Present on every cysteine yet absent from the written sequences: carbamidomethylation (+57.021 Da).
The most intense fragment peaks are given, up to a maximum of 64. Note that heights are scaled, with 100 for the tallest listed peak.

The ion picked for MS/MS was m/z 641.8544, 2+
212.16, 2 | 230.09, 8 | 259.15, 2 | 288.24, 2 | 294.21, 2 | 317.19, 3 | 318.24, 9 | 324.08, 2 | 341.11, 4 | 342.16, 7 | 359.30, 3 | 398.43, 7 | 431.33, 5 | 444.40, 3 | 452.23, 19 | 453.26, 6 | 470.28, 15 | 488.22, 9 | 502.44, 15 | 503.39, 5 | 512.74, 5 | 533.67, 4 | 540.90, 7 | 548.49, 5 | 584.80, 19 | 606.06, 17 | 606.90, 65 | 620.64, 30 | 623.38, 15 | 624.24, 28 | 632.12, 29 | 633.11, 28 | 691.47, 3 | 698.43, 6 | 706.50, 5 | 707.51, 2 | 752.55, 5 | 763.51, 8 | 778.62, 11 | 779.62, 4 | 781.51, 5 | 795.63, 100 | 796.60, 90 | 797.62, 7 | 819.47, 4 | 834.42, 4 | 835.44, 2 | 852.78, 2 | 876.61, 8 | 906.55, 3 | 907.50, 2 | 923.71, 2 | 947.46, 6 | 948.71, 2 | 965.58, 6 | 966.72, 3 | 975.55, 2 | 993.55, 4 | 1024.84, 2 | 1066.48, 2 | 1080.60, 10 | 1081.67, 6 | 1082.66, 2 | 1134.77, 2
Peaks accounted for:
ion	m/z
y2	318.24
y3	431.33
y4	502.44
y6	698.43
y7	795.63
y7++	398.43
y8	923.71
b2	259.15
b4	488.22
b7	781.51
b9	965.58
y7-NH3	778.62
y8-NH3	906.55
b3-H2O	342.16
b4-H2O	470.28
b7-H2O	763.51
b8-H2O	834.42
b9-H2O	947.46
y4 isotope	503.39
y7-NH3 isotope	779.62
y8-NH3 isotope	907.50
b9 isotope	966.72
Sequence: EETQPPVALK[+43.0058]K (85%); or anything else (15%)
Modified residues: carbamylation on K10
Precursor mass error: +1.1 ppm
Matched intensity: 34%
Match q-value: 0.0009
Precursor neutral mass: 1281.694 Da

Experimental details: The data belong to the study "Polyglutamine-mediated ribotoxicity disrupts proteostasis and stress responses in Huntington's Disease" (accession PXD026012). Species in the dataset: Homo sapiens and Mus musculus. Recorded for this sample: method: CID, ion trap MS/MS peak list (MaxQuant). The proteins were cleaved with trypsin. The fragment scans are low resolution (about ±0.5 m/z).